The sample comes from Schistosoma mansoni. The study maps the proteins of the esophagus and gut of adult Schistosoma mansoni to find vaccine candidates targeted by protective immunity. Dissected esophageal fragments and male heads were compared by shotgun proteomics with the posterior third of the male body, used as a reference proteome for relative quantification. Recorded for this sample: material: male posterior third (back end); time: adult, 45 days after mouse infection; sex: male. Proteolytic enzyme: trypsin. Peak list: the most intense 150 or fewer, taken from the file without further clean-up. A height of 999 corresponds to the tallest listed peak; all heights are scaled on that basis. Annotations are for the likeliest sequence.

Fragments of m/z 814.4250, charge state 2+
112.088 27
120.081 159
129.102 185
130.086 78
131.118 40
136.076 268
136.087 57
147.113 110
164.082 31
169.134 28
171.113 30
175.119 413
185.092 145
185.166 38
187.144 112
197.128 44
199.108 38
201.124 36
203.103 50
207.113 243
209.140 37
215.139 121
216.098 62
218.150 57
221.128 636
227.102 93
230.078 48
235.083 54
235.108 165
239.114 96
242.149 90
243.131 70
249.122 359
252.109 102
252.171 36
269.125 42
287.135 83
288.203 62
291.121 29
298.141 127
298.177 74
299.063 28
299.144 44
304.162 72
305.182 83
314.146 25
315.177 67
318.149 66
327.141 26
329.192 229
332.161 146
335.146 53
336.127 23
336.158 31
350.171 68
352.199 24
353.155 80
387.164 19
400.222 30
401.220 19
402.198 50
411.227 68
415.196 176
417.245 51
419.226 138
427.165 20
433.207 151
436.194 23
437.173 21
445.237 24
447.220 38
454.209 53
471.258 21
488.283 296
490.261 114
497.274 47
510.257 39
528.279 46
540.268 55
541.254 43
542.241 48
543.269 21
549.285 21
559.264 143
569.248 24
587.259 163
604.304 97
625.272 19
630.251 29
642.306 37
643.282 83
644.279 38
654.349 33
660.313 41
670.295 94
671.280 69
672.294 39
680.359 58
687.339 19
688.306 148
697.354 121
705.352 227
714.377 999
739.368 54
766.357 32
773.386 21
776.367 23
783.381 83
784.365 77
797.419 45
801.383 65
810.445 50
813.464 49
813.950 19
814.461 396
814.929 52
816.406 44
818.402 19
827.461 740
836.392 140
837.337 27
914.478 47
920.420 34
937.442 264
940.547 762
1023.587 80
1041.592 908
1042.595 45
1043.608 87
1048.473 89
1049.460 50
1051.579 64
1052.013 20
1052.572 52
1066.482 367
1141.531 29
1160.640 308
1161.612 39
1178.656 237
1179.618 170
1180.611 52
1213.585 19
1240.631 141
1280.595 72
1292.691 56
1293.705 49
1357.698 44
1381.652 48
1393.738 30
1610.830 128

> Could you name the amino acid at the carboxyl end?
R, arginine.

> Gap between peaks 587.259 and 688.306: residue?
The spacing comes out at 101.047. That corresponds to threonine (T), residue mass 101.048.

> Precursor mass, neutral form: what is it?
1626.835 Da; that is (m/z − 1.00728) times 2.

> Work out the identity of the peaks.
ion	m/z
imm R-NH3	112.09
imm Y	136.08
y1	175.12
int(TI-CO)	187.14
int(TI-H2O)	197.13
int(PE-CO)	199.11
a2	207.11
int(TI)	215.14
int(TN)	216.10
int(PE)	227.10
b2	235.11
int(HT)	239.11
int(NH)	252.11
y2-NH3	287.14
int(PEA)	298.14
int(PEA) 13C	299.14
y2	304.16
b3-H2O	318.15
int(TNH-H2O)	335.15
b3	336.16
int(HTI)	352.20
int(TNH)	353.16
y3-NH3	400.22
int(LPEA)	411.23
y3	417.25
y4-NH3	471.26
y4	488.28
int(PEALE)	540.27
a5	559.26
b5-H2O	569.25
b5	587.26
a6	660.31
b6-H2O	670.30
b6-NH3	671.28
b6	688.31
y6-NH3	697.35
y6	714.38
b7-H2O	783.38
b7-NH3	784.37
b7	801.38
y7-NH3	810.45
y7	827.46
b8	914.48
y8	940.55
y9-H2O	1023.59
y9	1041.59
y9 13C	1042.60
y10-H2O	1160.64
y10	1178.66
y11	1292.69
y11 13C	1293.71
y12	1393.74

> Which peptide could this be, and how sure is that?
AYTNHTILPEALER (confident)